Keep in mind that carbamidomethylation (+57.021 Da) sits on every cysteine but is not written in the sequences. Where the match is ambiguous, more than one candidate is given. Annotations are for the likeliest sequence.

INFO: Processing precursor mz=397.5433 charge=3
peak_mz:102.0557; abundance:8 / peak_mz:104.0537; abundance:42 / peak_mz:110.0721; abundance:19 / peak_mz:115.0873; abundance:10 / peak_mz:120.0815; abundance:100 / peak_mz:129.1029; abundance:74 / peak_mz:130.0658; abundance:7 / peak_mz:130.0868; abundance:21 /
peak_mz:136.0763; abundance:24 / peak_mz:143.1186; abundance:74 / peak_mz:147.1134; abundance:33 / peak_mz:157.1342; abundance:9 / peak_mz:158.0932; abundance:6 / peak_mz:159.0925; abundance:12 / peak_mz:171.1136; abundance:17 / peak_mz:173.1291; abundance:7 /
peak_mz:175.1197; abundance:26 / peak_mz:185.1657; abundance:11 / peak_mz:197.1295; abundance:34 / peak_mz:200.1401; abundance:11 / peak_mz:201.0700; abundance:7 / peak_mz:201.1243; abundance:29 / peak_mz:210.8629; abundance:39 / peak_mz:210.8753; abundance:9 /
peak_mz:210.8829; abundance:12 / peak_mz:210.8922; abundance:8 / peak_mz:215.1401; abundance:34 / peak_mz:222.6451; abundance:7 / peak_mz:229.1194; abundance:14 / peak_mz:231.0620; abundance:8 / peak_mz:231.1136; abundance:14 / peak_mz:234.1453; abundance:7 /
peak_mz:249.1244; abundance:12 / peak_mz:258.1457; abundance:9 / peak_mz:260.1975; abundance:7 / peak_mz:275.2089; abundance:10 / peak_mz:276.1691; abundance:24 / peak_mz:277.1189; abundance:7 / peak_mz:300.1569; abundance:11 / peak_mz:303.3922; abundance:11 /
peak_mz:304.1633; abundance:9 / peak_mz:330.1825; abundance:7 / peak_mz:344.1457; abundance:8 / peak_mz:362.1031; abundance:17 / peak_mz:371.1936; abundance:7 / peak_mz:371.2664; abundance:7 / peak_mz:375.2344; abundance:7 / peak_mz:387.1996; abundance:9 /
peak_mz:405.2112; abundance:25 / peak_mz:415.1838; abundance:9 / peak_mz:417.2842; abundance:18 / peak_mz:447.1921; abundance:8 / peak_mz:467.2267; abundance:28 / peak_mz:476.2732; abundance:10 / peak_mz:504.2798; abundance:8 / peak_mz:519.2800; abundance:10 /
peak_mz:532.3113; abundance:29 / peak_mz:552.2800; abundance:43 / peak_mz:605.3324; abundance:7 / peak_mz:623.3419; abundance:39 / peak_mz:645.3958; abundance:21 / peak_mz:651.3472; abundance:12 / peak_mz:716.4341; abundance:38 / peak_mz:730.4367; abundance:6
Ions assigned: y1+ at 147.11, y2+ at 275.21, y4+ at 417.28, y5+ at 532.31, y6+ at 645.40, y7+ at 716.43, b3+ at 362.10, y1-H2O+ at 129.10, y1-NH3+ at 130.09, y5-NH3++ at 258.15, Imm-M at 104.05
First choice: MDDIALDAAKK
Conf.: 99%
Chemical formula: C50H87N13O18S
Precursor error: +5.7 ppm
Observed mass: 1189.608 Da

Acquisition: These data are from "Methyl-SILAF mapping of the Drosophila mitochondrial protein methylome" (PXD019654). In terms of species, the sample is from Drosophila melanogaster. Proteolysis: trypsin. Spectra were acquired by HCD fragmentation.